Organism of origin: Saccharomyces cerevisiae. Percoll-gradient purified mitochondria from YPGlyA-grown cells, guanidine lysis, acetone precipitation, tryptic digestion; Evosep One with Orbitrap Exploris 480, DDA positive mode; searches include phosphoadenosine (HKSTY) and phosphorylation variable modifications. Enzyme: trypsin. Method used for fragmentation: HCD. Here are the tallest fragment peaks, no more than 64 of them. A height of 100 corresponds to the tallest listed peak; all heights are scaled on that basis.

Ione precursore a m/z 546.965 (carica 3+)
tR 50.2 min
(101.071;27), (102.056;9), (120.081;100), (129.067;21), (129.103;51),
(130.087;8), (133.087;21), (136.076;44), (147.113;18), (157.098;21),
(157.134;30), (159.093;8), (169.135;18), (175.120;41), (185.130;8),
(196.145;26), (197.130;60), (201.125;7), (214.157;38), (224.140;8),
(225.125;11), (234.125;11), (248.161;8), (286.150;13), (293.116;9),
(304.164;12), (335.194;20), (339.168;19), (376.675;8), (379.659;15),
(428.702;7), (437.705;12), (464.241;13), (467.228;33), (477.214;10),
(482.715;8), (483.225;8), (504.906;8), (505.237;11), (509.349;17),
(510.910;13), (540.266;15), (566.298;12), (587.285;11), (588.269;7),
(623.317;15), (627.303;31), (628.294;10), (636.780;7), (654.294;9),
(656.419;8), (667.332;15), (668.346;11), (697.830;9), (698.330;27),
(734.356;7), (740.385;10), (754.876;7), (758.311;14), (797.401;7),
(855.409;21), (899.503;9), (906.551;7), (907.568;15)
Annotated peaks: 147.113 (y1), 248.161 (y2), 335.194 (y3), 464.241 (y4), 627.303 (y5), 740.385 (y6), 855.409 (y7), 185.130 (b2), 509.349 (b5), 656.419 (b6), 899.503 (b8), 129.103 (y1-H2O), 130.087 (y1-NH3), 159.093 (y3-H2O++), 197.130 (b4-NH3++), 157.134 (a2), 587.285 (int. PVFQD), 101.071 (imm Q), 102.056 (imm E), 120.081 (imm F), 136.076 (imm Y)
Plausible peptides:
1. ALKPVFQDLYESTK, secure, 99%
Cleavages seen: 10 of 13; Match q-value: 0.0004; Protein's organism: Saccharomyces cerevisiae